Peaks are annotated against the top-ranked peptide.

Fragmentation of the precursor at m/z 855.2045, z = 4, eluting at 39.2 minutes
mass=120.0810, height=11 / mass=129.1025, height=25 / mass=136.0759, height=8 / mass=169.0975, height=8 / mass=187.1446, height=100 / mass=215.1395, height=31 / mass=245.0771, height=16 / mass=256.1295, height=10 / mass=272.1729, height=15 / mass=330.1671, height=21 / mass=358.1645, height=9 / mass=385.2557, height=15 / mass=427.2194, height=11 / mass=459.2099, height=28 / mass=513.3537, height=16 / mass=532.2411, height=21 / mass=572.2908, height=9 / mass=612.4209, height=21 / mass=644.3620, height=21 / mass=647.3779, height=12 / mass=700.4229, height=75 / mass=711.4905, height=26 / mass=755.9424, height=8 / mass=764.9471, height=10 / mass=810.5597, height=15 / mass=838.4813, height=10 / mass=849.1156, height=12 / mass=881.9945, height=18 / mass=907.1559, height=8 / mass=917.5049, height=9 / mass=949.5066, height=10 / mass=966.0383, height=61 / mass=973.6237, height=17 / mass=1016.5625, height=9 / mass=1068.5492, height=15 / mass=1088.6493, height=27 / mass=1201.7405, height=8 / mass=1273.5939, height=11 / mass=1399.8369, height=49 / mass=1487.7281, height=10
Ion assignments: 272.1729 y2; 385.2557 y3; 513.3537 y4; 612.4209 y5; 711.4905 y6; 810.5597 y7; 973.6237 y8; 1088.6493 y9; 1201.7405 y10; 1399.8369 y12; 700.4229 y12++; 764.9471 y13++; 838.4813 y14++; 881.9945 y15++; 917.5049 y16++; 966.0383 y17++; 644.3620 y17+++; 1016.5625 y18++; 949.5066 y25+++; 1068.5492 y28+++; 215.1395 b2; 330.1671 b3; 459.2099 b4; 572.2908 b5; 1487.7281 b13; 755.9424 y13-H2O++; 187.1446 a2; 169.0975 PA internal; 245.0771 DE internal; 256.1295 PAS internal; 358.1645 LDE internal; 427.2194 PTID internal; 532.2411 PASFE internal; 120.0810 imm F; 136.0759 imm Y
Proposed peptides: {"TLDEIQNDVTKETPASFEPTIDYVVVKIPR": "very strong, 99%"}
Mods: none
Mass error: +5.1 ppm
Intensity explained: 92%
Bond coverage: 20 of 29
Protein's organism: Methanococcus maripaludis
Measured neutral mass: 3416.789 Da

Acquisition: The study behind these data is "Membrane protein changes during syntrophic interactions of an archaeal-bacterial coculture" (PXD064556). Species listed for the study: Nitratidesulfovibrio vulgaris str. Hildenborough and Methanococcus maripaludis S2. The digestion used trypsin. The instrument was Orbitrap Exploris 480, and the fragmentation method was HCD.